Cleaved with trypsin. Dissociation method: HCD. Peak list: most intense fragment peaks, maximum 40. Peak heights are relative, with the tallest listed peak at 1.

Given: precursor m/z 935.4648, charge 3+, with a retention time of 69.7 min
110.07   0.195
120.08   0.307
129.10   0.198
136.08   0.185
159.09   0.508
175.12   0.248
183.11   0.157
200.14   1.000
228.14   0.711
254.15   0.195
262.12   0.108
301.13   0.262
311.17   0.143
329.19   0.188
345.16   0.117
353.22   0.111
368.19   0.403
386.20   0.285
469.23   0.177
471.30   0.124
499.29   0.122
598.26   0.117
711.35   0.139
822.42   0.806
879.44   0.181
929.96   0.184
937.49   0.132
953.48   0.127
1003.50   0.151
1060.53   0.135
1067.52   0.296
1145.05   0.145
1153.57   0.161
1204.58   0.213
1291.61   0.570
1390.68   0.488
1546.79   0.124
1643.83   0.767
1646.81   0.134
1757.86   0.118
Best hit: NLTGIWNFTNPGVVSHNEILEMYR 99%
Modified residues: none; Elemental formula: C126H190N34O37S; Calculated monoisotopic mass: 2803.3752 Da; Mass error: -0.9 ppm; Matched intensity: 92%; Bonds covered: 19 of 23; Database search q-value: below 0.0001; Neutral mass: 2803.373 Da; Residues whose order the peaks leave open: N1-L2, G12-V13, E18-I19, M22-Y23
What each peak is: immonium H 110.07, immonium F 120.08, immonium Y 136.08, immonium W 159.09, y1 175.12, a2 200.14, b2 228.14, internal PGV 254.15, internal NF 262.12, internal WN 301.13, b3-H2O 311.17, b3 329.19, internal PGVV 353.22, b4-H2O 368.19, b4 386.20, y3 469.23, b5 499.29, y4 598.26, y5 711.35, y14²⁺ 822.42, y15²⁺ 879.44, y16²⁺ 929.96, y7 953.48, y17²⁺ 1003.50, y18²⁺ 1060.53, y8 1067.52, y19-NH3²⁺ 1145.05, y19²⁺ 1153.57, y9 1204.58, y10 1291.61, y11 1390.68, y13 1546.79, y14 1643.83, y15 1757.86